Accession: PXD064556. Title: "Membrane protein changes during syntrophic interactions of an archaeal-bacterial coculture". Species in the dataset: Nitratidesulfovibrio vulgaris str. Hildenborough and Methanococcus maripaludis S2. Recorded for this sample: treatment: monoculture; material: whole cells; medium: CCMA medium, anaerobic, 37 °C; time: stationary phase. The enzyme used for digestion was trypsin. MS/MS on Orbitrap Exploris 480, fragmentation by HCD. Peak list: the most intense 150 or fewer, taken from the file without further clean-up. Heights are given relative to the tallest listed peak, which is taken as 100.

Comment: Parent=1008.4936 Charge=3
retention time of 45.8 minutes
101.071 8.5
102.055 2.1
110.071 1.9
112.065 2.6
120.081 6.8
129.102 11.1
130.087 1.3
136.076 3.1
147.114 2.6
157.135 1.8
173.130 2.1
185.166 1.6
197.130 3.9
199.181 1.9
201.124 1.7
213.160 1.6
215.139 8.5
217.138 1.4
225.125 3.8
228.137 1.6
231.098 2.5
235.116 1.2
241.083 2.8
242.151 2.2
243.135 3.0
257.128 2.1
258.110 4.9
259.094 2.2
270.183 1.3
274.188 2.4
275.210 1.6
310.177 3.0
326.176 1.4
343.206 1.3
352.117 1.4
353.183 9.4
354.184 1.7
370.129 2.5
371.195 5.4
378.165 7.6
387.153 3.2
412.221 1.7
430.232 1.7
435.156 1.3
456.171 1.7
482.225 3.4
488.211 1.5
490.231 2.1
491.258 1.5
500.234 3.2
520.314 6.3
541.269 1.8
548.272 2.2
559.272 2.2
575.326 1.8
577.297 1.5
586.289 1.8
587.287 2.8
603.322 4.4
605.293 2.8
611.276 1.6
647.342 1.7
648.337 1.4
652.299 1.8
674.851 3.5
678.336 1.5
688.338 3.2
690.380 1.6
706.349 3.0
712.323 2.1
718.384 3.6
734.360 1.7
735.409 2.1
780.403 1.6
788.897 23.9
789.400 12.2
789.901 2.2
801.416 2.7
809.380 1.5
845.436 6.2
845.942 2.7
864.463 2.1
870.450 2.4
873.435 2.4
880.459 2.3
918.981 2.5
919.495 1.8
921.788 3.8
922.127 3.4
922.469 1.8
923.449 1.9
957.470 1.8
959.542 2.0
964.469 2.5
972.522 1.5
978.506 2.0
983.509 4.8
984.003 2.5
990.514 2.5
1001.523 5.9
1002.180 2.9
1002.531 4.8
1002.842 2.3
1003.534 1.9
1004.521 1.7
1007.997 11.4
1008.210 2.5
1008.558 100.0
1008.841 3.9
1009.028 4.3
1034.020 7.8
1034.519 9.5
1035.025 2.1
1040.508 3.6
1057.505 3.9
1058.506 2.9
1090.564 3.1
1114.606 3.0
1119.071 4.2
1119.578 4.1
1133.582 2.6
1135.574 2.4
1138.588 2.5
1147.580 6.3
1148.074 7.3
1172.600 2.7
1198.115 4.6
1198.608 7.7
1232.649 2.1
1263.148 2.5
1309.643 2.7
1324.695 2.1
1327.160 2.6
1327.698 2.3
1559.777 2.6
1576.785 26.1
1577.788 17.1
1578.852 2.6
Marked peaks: y13 (1576.785), y13(2+) (788.897), y13 M+1 (1577.788), y13(2+) M+1 (789.400), y1-18 (129.102), y17(2+) M+1 (1034.519), b3-18 (353.183), immonium Q (101.071), a2 (215.139), y17(2+) (1034.020), y21(2+) M+1 (1198.608), TEF internal (378.165), y20(2+) M+1 (1148.074), immonium F (120.081), y20(2+) (1147.580), y4 (520.314), y14(2+) (845.436), y8 (1001.523), b3 (371.195), QE internal (258.110), y8 M+1 (1002.531), y16(2+) (983.509), y21(2+) (1198.115), y19(2+) (1119.071), y19(2+) M+1 (1119.578), b2-18 (225.125), b10-18 (1040.508), y6-17 (718.384), y11(2+) (674.851), b4-18 (482.225), QEE internal (387.153), b4 (500.234), immonium Y (136.076), y18(2+) (1090.564), y9 (1114.606), y2 (310.177), b2 (243.135), EE-18 internal (241.083), y14(2+) M+1 (845.942), y1 (147.114), y13-17 (1559.777), y23(2+) (1327.160), y15(2+) (918.981), ET internal (231.098), y20-18(2+) (1138.588), y16(2+) M+1 (984.003), precursor-17(3+) (1002.842), y13(2+) M+2 (789.901), LQ internal (242.151), EE internal (259.094), b6-18 (712.323), y7 (864.463), y17(2+) M+2 (1035.025), a1 (102.055), y6 (735.409), immonium H (110.071), y8 M+2 (1003.534), b9 (957.470), b3-18 M+1 (354.184), b5-18 (611.276), GGI internal (228.137), y1-17 (130.087), a3 (343.206)
Possible identities:
1) ELQEETGGITEFIPMSFLHENTPLYK [0.50]
2) EIQEETGGITEFIPMSFLHENTPLYK [0.50]
Neutral mass: 3022.459 Da